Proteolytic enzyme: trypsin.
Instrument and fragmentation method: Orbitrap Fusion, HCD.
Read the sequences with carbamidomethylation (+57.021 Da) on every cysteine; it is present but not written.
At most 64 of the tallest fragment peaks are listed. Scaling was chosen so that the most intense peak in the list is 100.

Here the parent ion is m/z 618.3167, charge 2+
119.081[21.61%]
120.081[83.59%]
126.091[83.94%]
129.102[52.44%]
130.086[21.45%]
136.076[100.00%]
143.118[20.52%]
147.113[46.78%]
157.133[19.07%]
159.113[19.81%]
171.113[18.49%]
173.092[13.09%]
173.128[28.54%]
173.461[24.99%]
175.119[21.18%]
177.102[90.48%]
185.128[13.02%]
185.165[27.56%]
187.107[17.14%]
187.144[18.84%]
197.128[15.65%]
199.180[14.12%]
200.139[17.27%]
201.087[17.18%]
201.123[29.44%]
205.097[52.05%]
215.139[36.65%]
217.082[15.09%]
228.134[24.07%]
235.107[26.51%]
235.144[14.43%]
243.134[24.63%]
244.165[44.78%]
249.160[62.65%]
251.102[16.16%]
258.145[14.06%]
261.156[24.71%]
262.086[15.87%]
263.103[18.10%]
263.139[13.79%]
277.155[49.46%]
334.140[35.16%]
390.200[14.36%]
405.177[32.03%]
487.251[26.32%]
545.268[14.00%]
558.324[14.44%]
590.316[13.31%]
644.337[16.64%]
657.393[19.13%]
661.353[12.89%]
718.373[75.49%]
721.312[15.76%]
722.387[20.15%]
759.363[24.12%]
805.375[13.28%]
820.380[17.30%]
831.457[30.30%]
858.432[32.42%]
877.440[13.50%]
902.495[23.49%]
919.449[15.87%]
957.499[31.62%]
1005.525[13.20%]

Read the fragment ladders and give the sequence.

In neutral form, the 2+ precursor at m/z 618.3167 has a mass of 1234.619 Da.

Here is the y series, read from the C-terminus and starting from water plus a proton (19.018):
y1 147.113: +128.095 = K
y2 261.156: +114.043 = N
y3 390.200: +129.044 = E
y5 590.316: +200.116 = a gap that could be L/I + S, or T + V
y6 661.353: +71.037 = A
y7 718.373: +57.020 = G
y8 831.457: +113.084 = L/I
y9 902.495: +71.038 = A
From the last y ion to the whole peptide (MH+): 333.13 = a gap that could be F + W, or M(+15.99) + W

b ladder, read from the N-terminal end, beginning with a proton (1.007):
b2 205.097: +204.090 = a gap that could be F + G
b3 334.140: +129.043 = E
b4 405.177: +71.037 = A

What the steps support is <gap 204.090>EALGA<gap 200.116>ENK; they leave the rest open. Leu and Ile weigh the same, so both are written L.

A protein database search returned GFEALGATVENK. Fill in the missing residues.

The gap of 204.090 is GF, calculated 204.090.
The gap of 200.116 is TV, calculated 200.116.
Peptide mass: 1234.619 Da (calculated).

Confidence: near certain, 99%
Peak labels: {"imm(F)": 120.08, "y1-H2O": 129.10, "y1-NH3": 130.09, "y1": 147.11, "a2": 177.10, "b2": 205.10, "y2": 261.16, "b3": 334.14, "y3": 390.20, "b4": 405.18, "y5": 590.32, "y6": 661.35, "y7": 718.37, "y8": 831.46, "y9": 902.50}